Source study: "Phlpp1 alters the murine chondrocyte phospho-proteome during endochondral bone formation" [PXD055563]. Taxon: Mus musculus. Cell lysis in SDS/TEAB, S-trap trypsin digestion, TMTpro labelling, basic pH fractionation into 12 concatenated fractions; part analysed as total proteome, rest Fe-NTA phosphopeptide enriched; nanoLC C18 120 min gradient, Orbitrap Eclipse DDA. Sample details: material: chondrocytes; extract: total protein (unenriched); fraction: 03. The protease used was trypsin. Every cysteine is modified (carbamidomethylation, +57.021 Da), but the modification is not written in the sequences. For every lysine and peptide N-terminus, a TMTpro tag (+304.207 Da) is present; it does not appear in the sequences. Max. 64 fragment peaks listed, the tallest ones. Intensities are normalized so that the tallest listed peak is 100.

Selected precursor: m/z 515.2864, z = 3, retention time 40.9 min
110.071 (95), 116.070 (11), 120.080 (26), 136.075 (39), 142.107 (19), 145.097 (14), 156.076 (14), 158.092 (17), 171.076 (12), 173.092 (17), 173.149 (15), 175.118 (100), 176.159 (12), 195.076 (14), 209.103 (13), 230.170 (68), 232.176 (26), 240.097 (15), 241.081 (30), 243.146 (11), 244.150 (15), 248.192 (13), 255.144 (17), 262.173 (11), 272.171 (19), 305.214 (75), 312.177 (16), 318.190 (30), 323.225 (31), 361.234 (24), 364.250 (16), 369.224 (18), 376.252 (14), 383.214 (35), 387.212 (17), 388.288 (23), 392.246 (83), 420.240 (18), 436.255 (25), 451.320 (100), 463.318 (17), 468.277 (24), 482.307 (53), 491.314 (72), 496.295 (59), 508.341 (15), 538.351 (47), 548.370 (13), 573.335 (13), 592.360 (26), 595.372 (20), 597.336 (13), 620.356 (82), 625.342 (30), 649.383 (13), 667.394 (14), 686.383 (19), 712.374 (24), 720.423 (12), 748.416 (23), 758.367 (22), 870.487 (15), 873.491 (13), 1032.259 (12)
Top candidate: SVEQEESK (confident)
Modified residues: only the fixed ones
Chemical formula: C53[13C]14H112N12[15N]4O24
Calculated monoisotopic mass: 1542.8386 Da
Precursor error: -0.8 ppm
Explained intensity: 32%
Bond coverage: 7 of 7
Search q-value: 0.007
Neutral mass: 1542.837 Da
Order not fixed by the main ion series: none
Fragment assignments:
y1: 451.320
y2: 538.351
y3: 667.394
b1: 392.246
b2: 491.314
b3: 620.356
b4: 748.416
y3-H2O: 649.383
a1: 364.250
a2: 463.318
a3: 592.360
a4: 720.423
tag ion: 305.214